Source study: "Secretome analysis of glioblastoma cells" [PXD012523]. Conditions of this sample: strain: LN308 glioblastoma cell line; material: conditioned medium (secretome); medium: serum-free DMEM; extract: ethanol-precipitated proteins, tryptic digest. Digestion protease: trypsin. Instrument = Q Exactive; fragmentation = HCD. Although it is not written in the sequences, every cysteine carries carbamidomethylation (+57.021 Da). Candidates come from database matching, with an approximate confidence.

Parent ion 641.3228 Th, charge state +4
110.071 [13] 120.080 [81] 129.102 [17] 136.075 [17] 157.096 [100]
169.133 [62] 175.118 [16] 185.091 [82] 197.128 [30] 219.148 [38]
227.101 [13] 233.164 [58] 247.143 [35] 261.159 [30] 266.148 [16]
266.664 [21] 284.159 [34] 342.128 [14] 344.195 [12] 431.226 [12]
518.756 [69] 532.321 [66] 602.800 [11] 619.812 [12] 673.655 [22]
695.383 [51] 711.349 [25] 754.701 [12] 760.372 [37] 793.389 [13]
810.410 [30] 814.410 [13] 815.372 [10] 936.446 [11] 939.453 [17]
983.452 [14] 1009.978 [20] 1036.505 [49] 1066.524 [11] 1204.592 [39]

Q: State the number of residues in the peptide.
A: 22 amino acid residues.

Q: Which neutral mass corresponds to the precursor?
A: 2561.262 Da, from (m/z − 1.00728) × 4.

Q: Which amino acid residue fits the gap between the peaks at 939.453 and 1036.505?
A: Taking the difference yields 97.052, in agreement with proline (P), residue mass 97.053.

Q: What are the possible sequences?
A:
1. SPVFLFEDHTGKPAPEDYPLFR: 99%

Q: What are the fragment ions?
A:
a2+	157.10
b2+	185.09
imm(F)	120.08
y8++	518.76
y4+	532.32
int PV-CO	169.13
int FL-CO	233.16
y5+	695.38
y8+	1036.51
y10+	1204.59
int VF-CO	219.15
y19+++	760.37
int VF	247.14
b3+	284.16
int FL	261.16
y6+	810.41
int PV	197.13
y18+++	711.35
y17+++	673.66
y4++	266.66
y17++	1009.98
imm(Y)	136.08
y7+	939.45
y1+	175.12
b3-H2O+	266.15
int PED	342.13
y14++	814.41
y20+++	793.39
imm(H)	110.07
int PE	227.10
int PVF	344.20
b4+	431.23
y10++	602.80
y18++	1066.52
y16++	936.45

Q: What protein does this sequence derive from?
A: Collagen alpha-1(XI) chain (COL11A1, P12107), residues 134 to 155.

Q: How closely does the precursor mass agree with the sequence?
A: Against the calculated m/z of 641.3220, the error is +1.2 ppm.